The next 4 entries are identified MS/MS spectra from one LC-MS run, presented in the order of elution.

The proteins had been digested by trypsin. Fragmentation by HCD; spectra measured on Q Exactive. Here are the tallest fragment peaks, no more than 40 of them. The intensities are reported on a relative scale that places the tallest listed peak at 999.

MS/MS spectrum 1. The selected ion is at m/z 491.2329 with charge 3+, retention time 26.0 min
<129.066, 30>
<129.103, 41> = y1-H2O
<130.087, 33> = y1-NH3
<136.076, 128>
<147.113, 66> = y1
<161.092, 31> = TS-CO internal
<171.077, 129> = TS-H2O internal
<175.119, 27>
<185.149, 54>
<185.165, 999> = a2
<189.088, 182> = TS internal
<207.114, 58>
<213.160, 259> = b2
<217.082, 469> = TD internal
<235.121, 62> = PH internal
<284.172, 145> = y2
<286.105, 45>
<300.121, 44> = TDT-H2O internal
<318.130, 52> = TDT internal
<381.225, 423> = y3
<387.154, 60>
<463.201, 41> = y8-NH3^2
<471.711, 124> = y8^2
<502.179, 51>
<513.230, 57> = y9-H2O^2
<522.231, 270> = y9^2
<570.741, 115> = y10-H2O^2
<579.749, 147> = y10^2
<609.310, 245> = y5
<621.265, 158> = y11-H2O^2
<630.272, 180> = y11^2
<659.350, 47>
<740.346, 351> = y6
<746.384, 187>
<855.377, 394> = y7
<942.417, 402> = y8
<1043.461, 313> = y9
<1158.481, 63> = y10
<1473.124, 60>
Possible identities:
  VITDTSDMNNPHK	firm, 99%

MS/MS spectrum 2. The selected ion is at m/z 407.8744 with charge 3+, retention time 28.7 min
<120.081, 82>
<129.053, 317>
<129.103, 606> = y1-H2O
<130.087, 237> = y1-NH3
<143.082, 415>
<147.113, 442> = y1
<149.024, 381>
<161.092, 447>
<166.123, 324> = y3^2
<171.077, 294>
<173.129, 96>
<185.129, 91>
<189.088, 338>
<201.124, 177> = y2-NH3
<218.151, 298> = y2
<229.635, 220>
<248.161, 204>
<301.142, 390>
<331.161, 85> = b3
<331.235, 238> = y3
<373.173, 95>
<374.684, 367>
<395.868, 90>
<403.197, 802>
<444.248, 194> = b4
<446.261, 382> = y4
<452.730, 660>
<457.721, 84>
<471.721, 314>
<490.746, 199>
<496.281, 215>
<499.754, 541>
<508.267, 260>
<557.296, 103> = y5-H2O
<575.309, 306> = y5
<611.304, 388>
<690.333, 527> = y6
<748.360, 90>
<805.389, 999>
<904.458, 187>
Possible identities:
  SKDLSDEDLAK picked at isotope +1	firm, 99%

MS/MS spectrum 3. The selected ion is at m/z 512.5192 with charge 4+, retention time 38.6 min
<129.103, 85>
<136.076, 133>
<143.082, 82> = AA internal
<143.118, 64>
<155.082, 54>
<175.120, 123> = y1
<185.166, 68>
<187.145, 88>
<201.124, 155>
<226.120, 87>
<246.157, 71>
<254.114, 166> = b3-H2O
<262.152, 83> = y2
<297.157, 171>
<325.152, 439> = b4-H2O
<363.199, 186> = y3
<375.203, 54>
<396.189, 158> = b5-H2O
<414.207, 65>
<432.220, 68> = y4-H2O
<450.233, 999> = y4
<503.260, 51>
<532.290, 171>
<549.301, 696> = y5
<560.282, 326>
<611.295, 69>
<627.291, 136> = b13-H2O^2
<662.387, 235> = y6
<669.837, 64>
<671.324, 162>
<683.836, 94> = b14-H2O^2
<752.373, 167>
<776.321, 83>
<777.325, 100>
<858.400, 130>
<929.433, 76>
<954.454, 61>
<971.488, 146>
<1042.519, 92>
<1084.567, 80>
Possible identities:
  EAAAAGDKDKANELLVSTSR picked at isotope +1	good, 90%

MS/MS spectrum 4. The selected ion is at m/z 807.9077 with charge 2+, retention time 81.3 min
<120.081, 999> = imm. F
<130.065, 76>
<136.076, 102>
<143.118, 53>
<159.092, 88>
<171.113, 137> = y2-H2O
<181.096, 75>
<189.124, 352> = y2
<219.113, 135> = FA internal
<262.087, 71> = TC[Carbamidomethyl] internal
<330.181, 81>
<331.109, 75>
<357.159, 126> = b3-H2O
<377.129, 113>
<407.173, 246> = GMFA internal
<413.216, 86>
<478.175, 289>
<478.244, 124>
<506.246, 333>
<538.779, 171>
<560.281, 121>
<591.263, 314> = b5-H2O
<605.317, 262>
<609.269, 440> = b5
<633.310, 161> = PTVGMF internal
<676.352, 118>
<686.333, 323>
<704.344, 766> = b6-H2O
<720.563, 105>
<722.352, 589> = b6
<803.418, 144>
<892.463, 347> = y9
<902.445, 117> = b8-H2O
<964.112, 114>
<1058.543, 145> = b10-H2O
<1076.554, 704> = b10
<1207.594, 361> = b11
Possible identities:
  ITC[Carbamidomethyl]SFLPTVGMFAVA picked at isotope +1	good, 90%